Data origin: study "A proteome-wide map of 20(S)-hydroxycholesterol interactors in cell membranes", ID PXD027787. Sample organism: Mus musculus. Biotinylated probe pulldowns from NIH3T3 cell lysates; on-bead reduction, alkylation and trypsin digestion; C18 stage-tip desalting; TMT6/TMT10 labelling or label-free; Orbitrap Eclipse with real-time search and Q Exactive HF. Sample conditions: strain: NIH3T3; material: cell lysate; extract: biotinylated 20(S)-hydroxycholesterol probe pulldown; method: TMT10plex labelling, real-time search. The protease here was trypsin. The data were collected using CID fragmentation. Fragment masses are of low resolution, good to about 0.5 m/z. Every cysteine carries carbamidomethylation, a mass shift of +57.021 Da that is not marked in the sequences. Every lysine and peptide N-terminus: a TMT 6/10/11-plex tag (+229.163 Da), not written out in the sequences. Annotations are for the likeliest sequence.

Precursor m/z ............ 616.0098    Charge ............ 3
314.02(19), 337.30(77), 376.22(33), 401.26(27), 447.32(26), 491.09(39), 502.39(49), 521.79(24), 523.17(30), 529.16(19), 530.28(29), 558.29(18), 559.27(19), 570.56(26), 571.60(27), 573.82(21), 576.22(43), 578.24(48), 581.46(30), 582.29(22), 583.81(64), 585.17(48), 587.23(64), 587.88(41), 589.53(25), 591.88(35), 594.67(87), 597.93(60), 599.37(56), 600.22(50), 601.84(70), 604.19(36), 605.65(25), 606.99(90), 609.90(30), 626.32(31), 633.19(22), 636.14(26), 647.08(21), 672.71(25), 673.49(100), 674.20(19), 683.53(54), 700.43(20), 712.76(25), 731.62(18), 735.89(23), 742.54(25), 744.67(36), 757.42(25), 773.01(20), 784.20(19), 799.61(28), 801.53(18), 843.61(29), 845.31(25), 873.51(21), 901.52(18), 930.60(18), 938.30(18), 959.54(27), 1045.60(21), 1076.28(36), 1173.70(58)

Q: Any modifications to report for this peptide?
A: The answer is no.

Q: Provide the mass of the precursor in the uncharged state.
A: Computed: 1845.008 Da. Method: (m/z − 1.00728) × 3.

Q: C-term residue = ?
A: Residue: lysine (K).

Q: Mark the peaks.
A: {"376.22": "y1 +K", "447.32": "y2 +A", "673.49": "y4 +PE", "337.30": "y4^2", "801.53": "y5 +Q", "401.26": "y5^2", "502.39": "y7^2 +SD", "570.56": "b3 +QVL", "683.53": "b4 +I", "843.61": "b5 +C", "930.60": "b6 +S", "1045.60": "b7 +D", "523.17": "b7^2", "1173.70": "b8 +Q", "587.23": "b8^2", "636.14": "b9^2 +P", "700.43": "b10^2 +E", "735.89": "b11^2 +A"}

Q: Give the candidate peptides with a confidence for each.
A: QVLICSDQPEAK (prob. 0.99)

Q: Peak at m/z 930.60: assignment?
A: m/z 930.60: b6, the first 6 residues (QVLICS), charge 1+.

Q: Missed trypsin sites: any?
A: No missed sites.

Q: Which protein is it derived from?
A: Metalloreductase STEAP3 (Steap3, Q8CI59), residues 164 to 175.